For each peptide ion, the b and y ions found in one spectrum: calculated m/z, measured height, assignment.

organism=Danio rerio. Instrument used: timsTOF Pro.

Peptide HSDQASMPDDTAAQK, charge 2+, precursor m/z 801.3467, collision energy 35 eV
(225.098,916) (b2+)
(275.171,166) (y2+)
(340.125,999) (b3+)
(346.208,716) (y3+)
(417.246,816) (y4+)
(468.184,166) (b4+)
(518.293,350) (y5+)
(539.221,483) (b5+)
(626.253,183) (b6+)
(633.320,333) (y6+)
(748.347,583) (y7+)
(757.293,666) (b7+)
(845.400,466) (y8+)
(854.346,366) (b8+)
(969.373,716) (b9+)
(1063.472,533) (y10+)
(1084.400,150) (b10+)
(1134.510,549) (y11+)
(1185.448,400) (b11+)
(1262.568,466) (y12+)
(1464.627,183) (y14+)

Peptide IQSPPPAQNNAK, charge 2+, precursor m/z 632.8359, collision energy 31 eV
(242.150,661) (b2+)
(329.182,968) (b3+)
(332.193,692) (y3+)
(426.235,676) (b4+)
(446.236,645) (y4+)
(523.287,384) (b5+)
(574.294,277) (y5+)
(620.340,630) (b6+)
(645.331,307) (y6+)
(691.377,169) (b7+)
(742.384,584) (y7+)
(839.437,676) (y8+)
(936.490,815) (y9+)
(1023.522,999) (y10+)

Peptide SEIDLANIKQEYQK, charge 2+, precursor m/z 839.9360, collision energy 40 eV
(217.082,567) (b2+)
(275.171,241) (y2+)
(330.166,581) (b3+)
(438.235,652) (y3+)
(445.193,999) (b4+)
(558.277,432) (b5+)
(567.277,319) (y4+)
(629.314,241) (b6+)
(695.336,517) (y5+)
(743.357,283) (b7+)
(823.431,942) (y6+)
(856.441,78) (b8+)
(936.515,290) (y7+)
(984.536,64) (b9+)
(1050.558,432) (y8+)
(1112.595,354) (b10+)
(1121.595,326) (y9+)
(1234.679,220) (y10+)
(1241.637,71) (b11+)
(1349.706,269) (y11+)
(1404.701,64) (b12+)
(1462.790,170) (y12+)

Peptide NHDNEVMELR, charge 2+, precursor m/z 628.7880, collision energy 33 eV
(252.109,999) (b2+)
(288.203,720) (y2+)
(367.136,579) (b3+)
(417.246,693) (y3+)
(481.179,65) (b4+)
(548.286,792) (y4+)
(610.222,366) (b5+)
(647.354,639) (y5+)
(709.290,279) (b6+)
(776.397,377) (y6+)
(840.331,55) (b7+)
(890.440,551) (y7+)
(969.373,104) (b8+)
(1005.467,366) (y8+)

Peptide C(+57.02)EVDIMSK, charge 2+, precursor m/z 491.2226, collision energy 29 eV
(234.145,322) (y2+)
(290.081,354) (b2+)
(365.185,629) (y3+)
(389.149,576) (b3+)
(478.269,687) (y4+)
(504.176,740) (b4+)
(593.296,999) (y5+)
(617.260,264) (b5+)
(692.365,439) (y6+)
(821.407,365) (y7+)
(835.332,48) (b7+)

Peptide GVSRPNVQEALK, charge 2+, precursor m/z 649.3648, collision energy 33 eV
(260.197,925) (y2+)
(331.234,967) (y3+)
(400.230,999) (b4+)
(460.277,116) (y4+)
(497.283,368) (b5+)
(588.335,484) (y5+)
(611.326,841) (b6+)
(687.404,116) (y6+)
(710.394,431) (b7+)
(801.446,242) (y7+)
(838.453,221) (b8+)
(898.499,105) (y8+)
(967.496,263) (b9+)
(1038.533,463) (b10+)
(1151.617,221) (b11+)

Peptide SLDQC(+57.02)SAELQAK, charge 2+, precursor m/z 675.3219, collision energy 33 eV
(201.123,345) (b2+)
(218.150,81) (y2+)
(316.150,514) (b3+)
(346.208,595) (y3+)
(444.209,382) (b4+)
(459.293,602) (y4+)
(588.335,411) (y5+)
(604.240,279) (b5+)
(659.372,419) (y6+)
(691.272,132) (b6+)
(746.404,999) (y7+)
(762.309,264) (b7+)
(891.351,257) (b8+)
(906.435,375) (y8+)
(1004.435,81) (b9+)
(1034.494,66) (y9+)
(1132.494,66) (b10+)
(1149.521,242) (y10+)

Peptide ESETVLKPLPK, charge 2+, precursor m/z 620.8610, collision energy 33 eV
(244.166,294) (y2+)
(346.124,30) (b3+)
(357.250,132) (y3+)
(447.172,117) (b4+)
(454.302,999) (y4+)
(546.241,137) (b5+)
(582.397,625) (y5+)
(659.325,77) (b6+)
(695.481,785) (y6+)
(787.420,70) (b7+)
(794.550,379) (y7+)
(884.472,169) (b8+)
(895.598,232) (y8+)
(997.556,137) (b9+)
(1024.640,92) (y9+)
(1111.672,77) (y10+)

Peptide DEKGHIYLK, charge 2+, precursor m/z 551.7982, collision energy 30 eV
(373.172,452) (b3+)
(423.260,515) (y3+)
(430.193,694) (b4+)
(536.344,379) (y4+)
(567.252,999) (b5+)
(673.403,694) (y5+)
(680.336,463) (b6+)
(730.425,799) (y6+)
(956.484,95) (b8+)